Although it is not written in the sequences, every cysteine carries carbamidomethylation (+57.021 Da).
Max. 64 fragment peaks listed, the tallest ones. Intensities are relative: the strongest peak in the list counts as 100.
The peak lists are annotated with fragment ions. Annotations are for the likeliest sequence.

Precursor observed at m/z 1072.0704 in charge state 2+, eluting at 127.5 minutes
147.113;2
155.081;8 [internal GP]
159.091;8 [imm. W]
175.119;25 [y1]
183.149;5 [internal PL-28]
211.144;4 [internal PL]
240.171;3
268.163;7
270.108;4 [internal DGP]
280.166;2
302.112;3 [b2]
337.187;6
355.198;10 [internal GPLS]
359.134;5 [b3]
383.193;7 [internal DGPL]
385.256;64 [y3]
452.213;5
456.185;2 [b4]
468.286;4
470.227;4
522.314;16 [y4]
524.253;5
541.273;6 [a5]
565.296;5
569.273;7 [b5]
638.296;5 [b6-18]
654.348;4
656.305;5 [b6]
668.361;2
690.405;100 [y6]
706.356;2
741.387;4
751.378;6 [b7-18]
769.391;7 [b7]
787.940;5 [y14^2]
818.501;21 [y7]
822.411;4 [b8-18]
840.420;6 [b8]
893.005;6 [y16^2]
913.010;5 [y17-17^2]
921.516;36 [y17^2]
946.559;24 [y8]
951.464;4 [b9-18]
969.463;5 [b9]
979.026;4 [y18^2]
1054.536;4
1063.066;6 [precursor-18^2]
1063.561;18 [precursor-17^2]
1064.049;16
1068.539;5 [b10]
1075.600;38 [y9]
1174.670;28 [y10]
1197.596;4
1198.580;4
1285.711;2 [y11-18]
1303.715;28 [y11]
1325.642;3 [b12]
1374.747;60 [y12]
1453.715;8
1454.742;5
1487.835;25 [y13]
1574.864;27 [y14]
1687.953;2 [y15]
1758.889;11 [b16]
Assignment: WDGPLSLAEVEQKPAHPLR (very strong, 99%)
Chemical formula: C97H151N27O28 | Calculated monoisotopic mass: 2142.1222 Da | Precursor mass error: +1.9 ppm | Cleavages seen: 16 of 18 | Neutral mass: 2142.126 Da

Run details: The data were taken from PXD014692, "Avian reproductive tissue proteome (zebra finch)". Source species: Taeniopygia guttata. Recorded for this sample: run type: fraction series; extract: RIPA buffer protein extract, SDS-PAGE in-gel tryptic digest. Proteins were digested with trypsin. Spectra were acquired by HCD fragmentation; the instrument was Q Exactive.